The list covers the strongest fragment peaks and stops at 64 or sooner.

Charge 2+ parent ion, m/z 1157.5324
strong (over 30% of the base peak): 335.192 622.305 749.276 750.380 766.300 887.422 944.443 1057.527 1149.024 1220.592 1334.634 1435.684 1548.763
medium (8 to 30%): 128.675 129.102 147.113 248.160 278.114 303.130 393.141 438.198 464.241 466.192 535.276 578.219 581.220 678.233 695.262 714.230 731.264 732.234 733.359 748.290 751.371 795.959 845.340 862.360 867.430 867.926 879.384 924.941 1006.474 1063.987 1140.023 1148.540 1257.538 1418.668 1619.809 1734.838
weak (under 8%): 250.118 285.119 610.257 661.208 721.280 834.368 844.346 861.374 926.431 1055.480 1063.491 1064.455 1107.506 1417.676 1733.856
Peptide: TSNYDNAITNYLGHQSAESTK (confidence 0.99)
Mods: none | Formula: C97H148N28O38 | Monoisotopic mass: 2313.0509 Da | Mass error: -0.3 ppm | Bonds covered: 17 of 20 | Organism: Akkermansia muciniphila | Stretches of unproven order: T1-S2, H14-Q15, A17-E18
Peak assignments:
129.102: y1-18
147.113: y1
248.160: y2
250.118: int NY-28
278.114: int NY
285.119: b3-18
303.130: b3
335.192: y3
393.141: int NYD
438.198: a4
466.192: b4
535.276: y5
581.220: b5
622.305: y6
678.233: b6-17
695.262: b6
748.290: b7-18
749.276: b7-17
766.300: b7
861.374: b8-18
862.360: b8-17
867.430: y16^2
867.926: y16^2+i
879.384: b8
887.422: y8
924.941: y17^2
926.431: y9-18
944.443: y9
1006.474: y18^2
1057.527: y10
1063.491: y19^2
1063.987: y19^2+i
1149.024: prec-17^2
1220.592: y11
1257.538: b11
1334.634: y12
1417.676: y13-18
1418.668: y13-18+i
1435.684: y13
1548.763: y14
1619.809: y15
1733.856: y16

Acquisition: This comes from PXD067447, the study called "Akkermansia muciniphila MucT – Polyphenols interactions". The sample was obtained from Akkermansia muciniphila ATCC BAA-835. Conditions of this sample: strain: MucT (ATCC BAA-835); material: cells; medium: basal medium; treatment: vehicle control; time: 21 h. Protease: trypsin. How were the spectra acquired? On Orbitrap Exploris 480, using HCD.